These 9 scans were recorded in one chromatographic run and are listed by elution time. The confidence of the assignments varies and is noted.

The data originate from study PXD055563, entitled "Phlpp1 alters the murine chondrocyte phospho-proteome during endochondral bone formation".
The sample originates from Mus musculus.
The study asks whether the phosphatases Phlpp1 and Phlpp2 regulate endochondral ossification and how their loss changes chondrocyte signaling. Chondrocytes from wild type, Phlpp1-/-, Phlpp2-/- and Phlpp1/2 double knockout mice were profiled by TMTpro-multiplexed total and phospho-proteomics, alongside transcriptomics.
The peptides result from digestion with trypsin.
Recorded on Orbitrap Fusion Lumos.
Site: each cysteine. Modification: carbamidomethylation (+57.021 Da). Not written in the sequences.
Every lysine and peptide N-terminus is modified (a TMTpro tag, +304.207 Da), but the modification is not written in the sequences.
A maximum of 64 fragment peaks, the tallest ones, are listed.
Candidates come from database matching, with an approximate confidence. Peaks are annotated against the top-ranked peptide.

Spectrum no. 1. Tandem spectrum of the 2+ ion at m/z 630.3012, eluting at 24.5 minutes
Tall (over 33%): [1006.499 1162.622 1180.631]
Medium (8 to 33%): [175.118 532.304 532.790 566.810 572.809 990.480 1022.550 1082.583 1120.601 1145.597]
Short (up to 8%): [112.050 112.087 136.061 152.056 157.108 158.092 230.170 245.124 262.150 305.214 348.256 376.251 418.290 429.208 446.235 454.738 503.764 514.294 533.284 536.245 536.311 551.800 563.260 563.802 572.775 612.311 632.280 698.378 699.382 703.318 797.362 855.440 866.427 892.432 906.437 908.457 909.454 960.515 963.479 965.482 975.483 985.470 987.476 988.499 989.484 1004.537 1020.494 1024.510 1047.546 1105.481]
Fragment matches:
immonium R-NH3	112.087
y1-H2O	157.108
y1-NH3	158.092
y1	175.118
y2-NH3	245.124
y2	262.150
tag ion	305.214
a1	348.256
b1	376.251
y4-NH3	429.208
y4	446.235
b3-H3PO4	532.304
y6-H2O	612.311
Possible sequences:
1) ASS(ph)PSPSSR: 0.45
2) ASSPS(ph)PSSR: 0.35
3) AS(ph)SPSPSSR: 0.05

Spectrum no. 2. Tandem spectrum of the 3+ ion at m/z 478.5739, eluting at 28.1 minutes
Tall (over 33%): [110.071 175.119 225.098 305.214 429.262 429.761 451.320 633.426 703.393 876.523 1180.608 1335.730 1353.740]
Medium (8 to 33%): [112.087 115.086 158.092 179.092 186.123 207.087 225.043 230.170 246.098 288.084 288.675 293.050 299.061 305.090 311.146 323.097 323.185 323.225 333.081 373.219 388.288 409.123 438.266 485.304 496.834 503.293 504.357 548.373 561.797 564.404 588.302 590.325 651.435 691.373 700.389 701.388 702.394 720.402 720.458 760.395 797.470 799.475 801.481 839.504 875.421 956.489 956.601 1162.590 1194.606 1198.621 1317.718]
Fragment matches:
immonium R-NH3	112.087
y1-NH3	158.092
y1	175.119
b2(2+)	288.675
tag ion	305.214
b3-H3PO4(2+)	323.185
y4	503.293
y5	590.325
y6	691.373
y7-H3PO4	760.395
y8-H3PO4	875.421
Possible sequences:
1) RDS(ph)TSSLQR: 0.90
Share of listed intensity explained: 16%; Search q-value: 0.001; Residues the ladder does not order: R1-D2, S6-Q8

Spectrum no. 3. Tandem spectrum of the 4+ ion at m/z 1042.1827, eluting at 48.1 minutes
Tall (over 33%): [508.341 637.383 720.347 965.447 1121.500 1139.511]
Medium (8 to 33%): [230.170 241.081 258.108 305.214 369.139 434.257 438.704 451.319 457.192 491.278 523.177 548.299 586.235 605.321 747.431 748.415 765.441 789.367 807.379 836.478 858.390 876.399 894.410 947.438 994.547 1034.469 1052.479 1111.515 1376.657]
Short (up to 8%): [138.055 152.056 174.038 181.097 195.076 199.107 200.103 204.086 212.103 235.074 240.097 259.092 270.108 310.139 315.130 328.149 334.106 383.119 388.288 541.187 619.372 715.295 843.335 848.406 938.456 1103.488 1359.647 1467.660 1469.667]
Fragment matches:
int. PT-H2O	181.097
int. PT	199.107
int. AQ	200.103
int. M(ox)S	235.074
int. EQ-H2O	240.097
int. EE-H2O	241.081
int. EQ	258.108
int. EE	259.092
tag ion	305.214
int. PTE-H2O	310.139
int. EQG	315.130
int. PTE	328.149
int. GEM(ox)	334.106
b1	434.257
y1	451.319
int. PTEE	457.192
b2	491.278
y2	508.341
b3	548.299
int. PTEEE	586.235
b4	605.321
y3-H2O	619.372
y3	637.383
b5	720.347
y4-H2O	747.431
y4-NH3	748.415
y4	765.441
b6-H2O	789.367
b6	807.379
y5	836.478
b7-H2O	876.399
b7	894.410
b8-H2O	947.438
b8	965.447
y7	994.547
b9-H2O	1034.469
b9	1052.479
a10	1111.515
b10-H2O	1121.500
b10	1139.511
y11-H3PO4	1467.660
Possible sequences:
1) EGGGDSSASSPTEEEQEQGEM(ox)SACS(ph)DEGTAQEGK: 0.70
2) EGGGDSSASSPTEEEQEQGEM(ox)S(ph)ACSDEGTAQEGK: 0.20
3) EGGGDSSASSPT(ph)EEEQEQGEM(ox)SACSDEGTAQEGK: 0.10

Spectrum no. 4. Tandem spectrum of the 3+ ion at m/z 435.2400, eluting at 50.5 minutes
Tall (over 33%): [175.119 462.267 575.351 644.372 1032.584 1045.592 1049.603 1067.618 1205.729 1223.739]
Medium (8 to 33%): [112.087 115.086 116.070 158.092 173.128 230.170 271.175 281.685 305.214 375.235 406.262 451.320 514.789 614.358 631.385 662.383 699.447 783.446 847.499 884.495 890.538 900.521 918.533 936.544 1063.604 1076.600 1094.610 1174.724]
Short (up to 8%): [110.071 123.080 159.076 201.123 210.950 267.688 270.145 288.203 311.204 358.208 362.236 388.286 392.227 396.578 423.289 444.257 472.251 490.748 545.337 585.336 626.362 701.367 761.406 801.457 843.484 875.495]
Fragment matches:
immonium R-NH3	112.087
y1-NH3	158.092
y1	175.119
y2-NH3	271.175
b2(2+)	281.685
y2	288.203
tag ion	305.214
y3-NH3	358.208
y3	375.235
b1	406.262
y4-H2O	444.257
y4	462.267
b2-NH3	545.337
y5	575.351
b3-H3PO4	631.385
y6-H3PO4	644.372
a3	701.367
b6-H3PO4	918.533
Possible sequences:
1) TRS(ph)LSSLR: 0.98
Share of listed intensity explained: 35%; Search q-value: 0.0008; Residues the ladder does not order: none

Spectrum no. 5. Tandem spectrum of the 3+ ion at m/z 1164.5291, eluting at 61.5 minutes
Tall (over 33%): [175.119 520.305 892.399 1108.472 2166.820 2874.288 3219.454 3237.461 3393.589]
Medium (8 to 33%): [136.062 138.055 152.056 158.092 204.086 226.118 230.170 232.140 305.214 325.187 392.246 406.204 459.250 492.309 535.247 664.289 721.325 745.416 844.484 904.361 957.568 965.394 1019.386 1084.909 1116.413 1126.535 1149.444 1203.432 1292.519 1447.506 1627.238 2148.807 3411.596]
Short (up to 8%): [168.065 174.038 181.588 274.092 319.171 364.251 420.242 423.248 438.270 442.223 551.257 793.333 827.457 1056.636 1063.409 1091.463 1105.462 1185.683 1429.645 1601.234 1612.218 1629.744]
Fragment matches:
y1-NH3	158.092
y1	175.119
int. QP	226.118
y2	232.140
tag ion	305.214
y3	319.171
int. PQV	325.187
a1	364.251
b1	392.246
y4	406.204
int. PQVL	438.270
a2	492.309
b2	520.305
y5	535.247
y6	664.289
b4	745.416
y7	793.333
b5-NH3	827.457
b5	844.484
y8	892.399
b6	957.568
b7	1056.636
y10	1108.472
b18-NH3(2+)	1126.535
b8	1185.683
y12-H3PO4	1292.519
y27-H3PO4	2874.288
b28-H3PO4	3219.454
Possible sequences:
1) SQPQVLVEQSQSASGRDS(ph)DTDVEEESSGR: 0.65
2) SQPQVLVEQS(ph)QSASGRDSDTDVEEESSGR: 0.15
3) SQPQVLVEQSQS(ph)ASGRDSDTDVEEESSGR: 0.10
4) SQPQVLVEQSQSAS(ph)GRDSDTDVEEESSGR: 0.10

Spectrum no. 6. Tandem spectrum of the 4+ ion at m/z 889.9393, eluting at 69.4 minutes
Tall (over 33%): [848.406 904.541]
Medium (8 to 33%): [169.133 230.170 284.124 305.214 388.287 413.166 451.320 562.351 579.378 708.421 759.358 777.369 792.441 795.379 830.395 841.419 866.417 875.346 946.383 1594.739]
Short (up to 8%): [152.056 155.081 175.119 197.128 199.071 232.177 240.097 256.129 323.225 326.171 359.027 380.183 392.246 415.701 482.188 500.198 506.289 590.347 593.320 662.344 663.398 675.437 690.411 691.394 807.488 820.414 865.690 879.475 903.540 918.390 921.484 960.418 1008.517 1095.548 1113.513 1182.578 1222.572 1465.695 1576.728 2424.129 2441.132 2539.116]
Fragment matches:
int. PG	155.081
int. PV-CO	169.133
int. PV	197.128
int. DAP	284.124
tag ion	305.214
int. PVE	326.171
b1	392.246
int. PGEE	413.166
y1	451.320
int. PGEES	500.198
b2	506.289
y2-NH3	562.351
y2	579.378
b3	593.320
b4-H3PO4	662.344
int. TEK	663.398
int. KEI	675.437
y3-H2O	690.411
y3-NH3	691.394
y3	708.421
b5-H3PO4	777.369
int. ETEK	792.441
y4	807.488
b6-H3PO4	848.406
b5	875.346
y5	904.541
a6	918.390
b6	946.383
Possible sequences:
1) SNSS(ph)DAPGEESSSETEKEIPVEQK: 0.75

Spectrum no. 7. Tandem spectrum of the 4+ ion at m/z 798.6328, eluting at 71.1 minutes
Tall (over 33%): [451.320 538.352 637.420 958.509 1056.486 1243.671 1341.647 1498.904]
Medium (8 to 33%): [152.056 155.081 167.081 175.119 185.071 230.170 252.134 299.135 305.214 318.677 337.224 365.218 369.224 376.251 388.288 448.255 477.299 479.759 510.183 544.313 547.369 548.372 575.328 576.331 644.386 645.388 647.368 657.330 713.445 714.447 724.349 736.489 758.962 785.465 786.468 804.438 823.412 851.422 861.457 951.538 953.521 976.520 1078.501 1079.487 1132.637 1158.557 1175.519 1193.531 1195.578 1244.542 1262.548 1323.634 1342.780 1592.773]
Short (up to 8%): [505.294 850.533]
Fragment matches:
y1	175.119
int. PPG	252.134
int. PSN	299.135
tag ion	305.214
y6-H3PO4(2+)	318.677
b4-NH3(2+)	365.218
y3	369.224
y10-H3PO4(2+)	479.759
y8-H3PO4	804.438
y9-H3PO4	861.457
y10-H3PO4	958.509
y10	1056.486
b8-H2O	1195.578
b9-H3PO4	1243.671
b9-H2O	1323.634
b9	1341.647
b12	1592.773
Possible sequences:
1) RTPSNS(ph)SVQPPGLTEEAPGPAS(ph)PTPPR: 0.20
2) RT(ph)PSNSSVQPPGLTEEAPGPAS(ph)PTPPR: 0.15
3) RTPSNS(ph)SVQPPGLTEEAPGPASPT(ph)PPR: 0.15
4) RTPS(ph)NSSVQPPGLTEEAPGPAS(ph)PTPPR: 0.10

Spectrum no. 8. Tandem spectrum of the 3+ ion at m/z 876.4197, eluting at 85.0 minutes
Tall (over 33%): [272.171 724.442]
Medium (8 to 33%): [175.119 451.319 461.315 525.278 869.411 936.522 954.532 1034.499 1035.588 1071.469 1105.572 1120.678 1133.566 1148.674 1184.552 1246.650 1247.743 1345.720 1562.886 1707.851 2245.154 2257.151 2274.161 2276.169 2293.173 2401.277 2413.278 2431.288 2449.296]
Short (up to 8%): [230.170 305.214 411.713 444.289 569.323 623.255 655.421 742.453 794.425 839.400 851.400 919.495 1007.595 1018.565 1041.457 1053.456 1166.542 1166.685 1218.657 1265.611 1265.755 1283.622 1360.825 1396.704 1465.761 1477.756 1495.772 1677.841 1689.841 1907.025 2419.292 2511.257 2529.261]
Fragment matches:
y1	175.119
y2	272.171
tag ion	305.214
b4(2+)	411.713
b1	461.315
y5-H3PO4	525.278
y5	623.255
b3	655.421
b4-H3PO4	724.442
y8-H3PO4	869.411
b6-H3PO4	936.522
b6	1034.499
b7-H3PO4	1035.588
y10-H3PO4	1071.469
a7	1105.572
b7	1133.566
b8-H3PO4	1148.674
y11-H3PO4	1184.552
a8	1218.657
b8	1246.650
b9-H3PO4	1247.743
y12-H3PO4	1283.622
b9	1345.720
b10-H3PO4	1360.825
y13-H3PO4	1396.704
y14-H3PO4	1495.772
b12-H3PO4	1562.886
y16-H3PO4	1707.851
b15-H3PO4	1907.025
Possible sequences:
1) RPPS(ph)PDVIVLSDSEQPSS(ph)PR: 0.90
2) RPPS(ph)PDVIVLSDSEQPS(ph)SPR: 0.05
Share of listed intensity explained: 59%; Residues the ladder does not order: P5-D6, L10-Q15, P16-S18

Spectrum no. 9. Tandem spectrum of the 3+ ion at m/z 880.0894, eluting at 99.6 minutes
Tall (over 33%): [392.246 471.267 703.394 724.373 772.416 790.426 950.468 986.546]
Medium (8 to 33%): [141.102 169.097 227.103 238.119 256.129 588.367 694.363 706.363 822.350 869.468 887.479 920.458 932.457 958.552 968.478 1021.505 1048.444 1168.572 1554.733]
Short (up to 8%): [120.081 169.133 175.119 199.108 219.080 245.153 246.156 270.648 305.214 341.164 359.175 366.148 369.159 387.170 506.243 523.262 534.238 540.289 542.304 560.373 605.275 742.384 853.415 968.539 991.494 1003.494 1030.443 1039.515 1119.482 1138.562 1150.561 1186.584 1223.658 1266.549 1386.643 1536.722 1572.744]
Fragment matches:
immonium F	120.081
int. PA-CO	141.102
int. PA	169.097
y1	175.119
int. PE-CO	199.108
int. SM	219.080
int. PE	227.103
int. PAS-H2O	238.119
y2	246.156
int. PAS	256.129
y6-H3PO4(2+)	270.648
tag ion	305.214
int. SMF	366.148
int. PASM	387.170
b1	392.246
y5	471.267
int. PASMF	534.238
y6-H3PO4	540.289
a3	560.373
b3	588.367
int. PASMFA	605.275
b4	703.394
y8-H3PO4	724.373
b5-H2O	772.416
b5	790.426
y8	822.350
y9-H3PO4	853.415
b6-H2O	869.468
b6	887.479
y10-H3PO4	950.468
a7	958.552
b7-H2O	968.539
b7	986.546
y11-H3PO4	1021.505
y10-H2O	1030.443
y10	1048.444
y11	1119.482
y12-H3PO4	1168.572
b10-H2O	1223.658
y12	1266.549
y14-H3PO4	1386.643
y16-H3PO4	1554.733
Possible sequences:
1) SPVDSPVPASMFAPEPSS(ph)PGAAR: 0.98
Share of listed intensity explained: 83%; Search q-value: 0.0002; Residues the ladder does not order: P2-V3, P8-M11, P14-E15, P16-S18, P19-A21